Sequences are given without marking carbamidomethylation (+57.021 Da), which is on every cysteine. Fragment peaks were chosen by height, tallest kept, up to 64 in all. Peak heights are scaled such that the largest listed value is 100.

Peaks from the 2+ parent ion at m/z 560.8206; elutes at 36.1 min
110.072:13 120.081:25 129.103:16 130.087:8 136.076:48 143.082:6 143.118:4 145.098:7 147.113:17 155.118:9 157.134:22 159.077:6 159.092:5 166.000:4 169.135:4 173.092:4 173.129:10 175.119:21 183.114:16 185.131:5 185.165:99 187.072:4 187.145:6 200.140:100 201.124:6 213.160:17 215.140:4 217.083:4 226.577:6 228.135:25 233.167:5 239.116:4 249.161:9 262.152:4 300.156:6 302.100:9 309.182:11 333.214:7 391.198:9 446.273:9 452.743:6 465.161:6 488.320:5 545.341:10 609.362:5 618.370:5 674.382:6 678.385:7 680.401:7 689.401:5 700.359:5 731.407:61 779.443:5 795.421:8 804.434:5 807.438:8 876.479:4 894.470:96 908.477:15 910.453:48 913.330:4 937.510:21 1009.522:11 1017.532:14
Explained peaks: 129.103 is y1-H2O | 130.087 is y1-NH3 | 147.113 is y1 | 185.165 is a2 | 213.160 is b2 | 333.214 is y3 | 807.438 is y7 | 908.477 is y8
Potential peptides:
#1 VITTEIMSVK - probable, 90%
Mods: none; Monoisotopic mass: 1119.6209 Da; Precursor error: +5.1 ppm; Cleavages seen: 4 of 9; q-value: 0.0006
Looks chimeric with: NLYGEVIGTR, 2+, precursor 561.30. Ions: 175.119 is y1 | 228.135 is b2 | 391.198 is b3 | 446.273 is y4 | 545.341 is y5 | 674.382 is y6 | 731.407 is y7 | 894.470 is y8

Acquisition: The sample under study is from Arabidopsis thaliana. The sample: strain: Col-0; genotype: wild type; treatment: 15N metabolic labelling. enzyme=trypsin. Fragmentation by HCD; spectra measured on Orbitrap Exploris 240.